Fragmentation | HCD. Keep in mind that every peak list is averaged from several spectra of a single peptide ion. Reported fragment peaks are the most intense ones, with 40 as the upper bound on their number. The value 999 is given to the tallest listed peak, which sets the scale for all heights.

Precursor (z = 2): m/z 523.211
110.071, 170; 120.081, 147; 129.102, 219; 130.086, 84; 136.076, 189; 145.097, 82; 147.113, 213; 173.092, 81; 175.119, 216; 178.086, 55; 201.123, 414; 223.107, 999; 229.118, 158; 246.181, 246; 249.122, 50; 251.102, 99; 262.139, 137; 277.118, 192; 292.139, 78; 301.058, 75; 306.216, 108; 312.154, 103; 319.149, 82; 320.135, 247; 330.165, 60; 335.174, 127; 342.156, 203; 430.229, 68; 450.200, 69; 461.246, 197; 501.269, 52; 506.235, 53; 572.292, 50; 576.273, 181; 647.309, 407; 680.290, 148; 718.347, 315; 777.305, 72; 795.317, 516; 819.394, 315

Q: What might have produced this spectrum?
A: SYDTEDGMK
Confidence: almost certain, 99%

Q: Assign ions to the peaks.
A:
y1-H2O+: 129.102
y1-NH3+: 130.086
imm. Y: 136.076
y1+: 147.113
a2+: 223.107
b2+: 251.102
y3+: 335.174
y4+: 450.200
y6+: 680.290
y7-H2O+: 777.305
y7+: 795.317

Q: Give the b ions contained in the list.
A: b2.

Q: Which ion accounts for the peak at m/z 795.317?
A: The peak at m/z 795.317 is y7+: the last 7 residues (DTEDGMK), charge 1+.

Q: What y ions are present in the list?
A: y1, y3, y4, y6 and y7.